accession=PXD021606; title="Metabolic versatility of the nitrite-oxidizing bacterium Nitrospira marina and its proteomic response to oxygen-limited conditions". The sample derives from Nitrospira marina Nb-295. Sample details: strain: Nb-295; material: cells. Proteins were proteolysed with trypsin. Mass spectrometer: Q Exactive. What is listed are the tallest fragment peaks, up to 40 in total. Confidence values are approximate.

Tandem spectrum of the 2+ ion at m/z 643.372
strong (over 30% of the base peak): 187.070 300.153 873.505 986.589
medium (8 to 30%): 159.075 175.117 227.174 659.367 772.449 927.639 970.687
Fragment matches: 175.12: y1, 659.37: y5, 772.45: y6, 873.51: y7, 986.59: y8, 187.07: b2, 300.15: b3, 159.08: a2, 227.17: internal LL
Likeliest peptide: DALLTLEEILR, 99%
PTMs: none; Formula: C57H100N14O19; Calculated mass: 1284.7289 Da; Explained intensity: 92%; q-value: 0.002; Precursor neutral mass: 1284.729 Da; Residues whose order the peaks leave open: D1-A2, E7-L10